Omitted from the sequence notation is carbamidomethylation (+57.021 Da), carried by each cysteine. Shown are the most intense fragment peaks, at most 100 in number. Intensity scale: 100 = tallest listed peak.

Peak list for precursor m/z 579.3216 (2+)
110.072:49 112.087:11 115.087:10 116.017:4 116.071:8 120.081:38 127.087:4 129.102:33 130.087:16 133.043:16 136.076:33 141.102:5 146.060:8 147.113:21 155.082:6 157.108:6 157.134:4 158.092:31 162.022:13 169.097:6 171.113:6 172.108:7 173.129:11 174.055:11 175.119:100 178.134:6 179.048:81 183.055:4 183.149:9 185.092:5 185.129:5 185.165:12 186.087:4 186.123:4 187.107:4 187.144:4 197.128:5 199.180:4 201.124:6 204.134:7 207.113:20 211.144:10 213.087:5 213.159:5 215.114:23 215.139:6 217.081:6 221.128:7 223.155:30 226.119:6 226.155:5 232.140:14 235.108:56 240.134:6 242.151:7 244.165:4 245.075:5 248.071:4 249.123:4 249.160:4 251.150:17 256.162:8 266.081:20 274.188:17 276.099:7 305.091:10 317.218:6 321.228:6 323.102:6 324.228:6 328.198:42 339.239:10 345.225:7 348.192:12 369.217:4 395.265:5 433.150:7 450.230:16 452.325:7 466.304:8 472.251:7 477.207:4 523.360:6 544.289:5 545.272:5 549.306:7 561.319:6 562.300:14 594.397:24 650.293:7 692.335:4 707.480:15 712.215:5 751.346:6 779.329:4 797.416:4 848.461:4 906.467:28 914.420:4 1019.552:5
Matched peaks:
179.048  y1
266.081  y2
323.102  y3
226.155  b2
339.239  b3
452.325  b4
523.360  b5
594.397  b6
707.480  b7
248.071  y2-H2O
305.091  y3-H2O
433.150  y4-H2O
321.228  b3-H2O
133.043  Imm-C(cam)
Assignment: KPIIAAIQGSC
Chance of being right: 0.99
PTMs: only the fixed ones | Elemental formula: C50H88N14O15S | Matched intensity: 18% | Neutral mass: 1156.629 Da

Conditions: Species listed for the study: Spodoptera frugiperda and Trichoplusia ni. Conditions of this sample: strain: Sf21; material: cells; extract: tryptic peptides, high pH reversed-phase prefractionated; method: MaxQuant Andromeda peak list, HCD FTMS. Proteins were cut into peptides with trypsin. Multiply charged fragments may be listed at their singly charged m/z, since the data were charge-deconvoluted.